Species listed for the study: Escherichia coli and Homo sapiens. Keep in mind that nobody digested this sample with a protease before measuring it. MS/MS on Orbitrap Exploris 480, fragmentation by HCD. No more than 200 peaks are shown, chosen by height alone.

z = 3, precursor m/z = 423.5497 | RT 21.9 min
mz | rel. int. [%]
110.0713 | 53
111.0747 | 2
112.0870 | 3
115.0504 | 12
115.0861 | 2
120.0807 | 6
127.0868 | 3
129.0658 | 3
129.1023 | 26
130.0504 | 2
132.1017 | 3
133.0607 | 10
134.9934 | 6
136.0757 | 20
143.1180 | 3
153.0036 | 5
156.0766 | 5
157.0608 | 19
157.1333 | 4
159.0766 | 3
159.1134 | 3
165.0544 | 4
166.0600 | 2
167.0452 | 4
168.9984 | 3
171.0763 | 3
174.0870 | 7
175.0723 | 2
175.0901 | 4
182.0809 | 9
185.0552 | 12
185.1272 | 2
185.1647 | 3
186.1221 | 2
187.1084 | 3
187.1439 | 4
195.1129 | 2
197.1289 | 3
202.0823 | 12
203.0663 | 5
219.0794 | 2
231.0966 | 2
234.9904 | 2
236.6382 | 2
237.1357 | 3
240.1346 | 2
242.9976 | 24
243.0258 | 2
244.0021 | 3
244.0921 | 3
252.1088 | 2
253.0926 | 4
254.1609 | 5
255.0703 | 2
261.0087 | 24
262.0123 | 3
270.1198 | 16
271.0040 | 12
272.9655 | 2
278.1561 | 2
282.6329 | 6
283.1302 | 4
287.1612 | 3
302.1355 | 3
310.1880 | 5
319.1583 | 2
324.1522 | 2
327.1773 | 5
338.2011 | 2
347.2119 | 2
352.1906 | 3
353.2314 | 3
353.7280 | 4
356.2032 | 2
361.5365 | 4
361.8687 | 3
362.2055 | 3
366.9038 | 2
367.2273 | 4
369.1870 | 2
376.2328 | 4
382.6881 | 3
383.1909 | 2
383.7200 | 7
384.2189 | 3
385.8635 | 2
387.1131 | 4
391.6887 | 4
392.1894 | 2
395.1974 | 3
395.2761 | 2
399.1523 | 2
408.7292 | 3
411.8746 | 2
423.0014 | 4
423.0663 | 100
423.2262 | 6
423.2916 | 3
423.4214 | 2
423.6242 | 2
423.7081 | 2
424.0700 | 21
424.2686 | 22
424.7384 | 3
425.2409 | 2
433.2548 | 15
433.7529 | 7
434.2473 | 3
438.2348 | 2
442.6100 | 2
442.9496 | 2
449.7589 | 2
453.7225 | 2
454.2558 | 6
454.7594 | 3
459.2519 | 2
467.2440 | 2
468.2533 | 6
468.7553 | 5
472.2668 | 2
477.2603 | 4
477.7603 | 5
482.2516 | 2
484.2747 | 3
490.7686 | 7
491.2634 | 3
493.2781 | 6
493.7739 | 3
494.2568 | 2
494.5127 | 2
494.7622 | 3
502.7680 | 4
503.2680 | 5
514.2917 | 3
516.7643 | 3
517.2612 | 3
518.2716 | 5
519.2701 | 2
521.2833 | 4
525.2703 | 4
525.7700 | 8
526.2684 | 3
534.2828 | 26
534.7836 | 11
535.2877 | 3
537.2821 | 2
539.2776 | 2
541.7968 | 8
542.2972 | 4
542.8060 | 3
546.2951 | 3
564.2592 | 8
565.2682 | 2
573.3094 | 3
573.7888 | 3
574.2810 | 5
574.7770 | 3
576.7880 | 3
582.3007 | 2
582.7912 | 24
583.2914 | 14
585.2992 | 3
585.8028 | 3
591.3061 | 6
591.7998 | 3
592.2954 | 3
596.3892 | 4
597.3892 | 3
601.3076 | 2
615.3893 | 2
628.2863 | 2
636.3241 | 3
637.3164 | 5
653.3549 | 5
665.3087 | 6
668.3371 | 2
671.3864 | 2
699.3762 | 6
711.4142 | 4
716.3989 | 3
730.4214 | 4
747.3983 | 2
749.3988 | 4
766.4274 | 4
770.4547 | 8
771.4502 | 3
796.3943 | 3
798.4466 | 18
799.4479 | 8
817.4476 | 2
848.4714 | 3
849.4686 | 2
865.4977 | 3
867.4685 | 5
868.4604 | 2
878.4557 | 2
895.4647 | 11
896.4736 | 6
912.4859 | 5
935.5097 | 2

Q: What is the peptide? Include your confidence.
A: SNSDVIRQVHN - 0.99

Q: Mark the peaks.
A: 110.0713 imm(H) | 111.0747 imm(H) isotope | 112.0870 imm(R-NH3) | 115.0504 y1-H2O | 133.0607 y1 | 174.0870 a2 | 185.0552 b2-NH3 | 202.0823 b2 | 252.1088 y2-H2O | 253.0926 y2-NH3 | 270.1198 y2 | 302.1355 int. SDV | 327.1773 y5++ | 369.1870 y3 | 383.7200 y6++ | 384.2189 y6++ isotope | 387.1131 b4-NH3 | 433.2548 y7++ | 433.7529 y7++ isotope | 482.2516 y8-NH3++ | 490.7686 y8++ | 491.2634 b9-H2O++ | 525.7700 y9-NH3++ | 526.2684 y9-NH3++ isotope | 534.2828 y9++ | 534.7836 y9++ isotope | 535.2877 y9++ 2nd isotope | 582.3007 y10-H2O++ | 582.7912 y10-NH3++ | 583.2914 y10-NH3++ isotope | 591.3061 y10++ | 636.3241 y5-NH3 | 653.3549 y5 | 749.3988 y6-NH3 | 766.4274 y6 | 848.4714 y7-NH3 | 849.4686 y7-NH3 isotope | 865.4977 y7

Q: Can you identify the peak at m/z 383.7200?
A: Identity of m/z 383.7200: y6++ - the last 6 residues (IRQVHN), charge 2+.

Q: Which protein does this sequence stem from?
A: Ubiquitin carboxyl-terminal hydrolase isozyme L5 (UCHL5, Q9Y5K5, Homo sapiens), residues 131 to 141.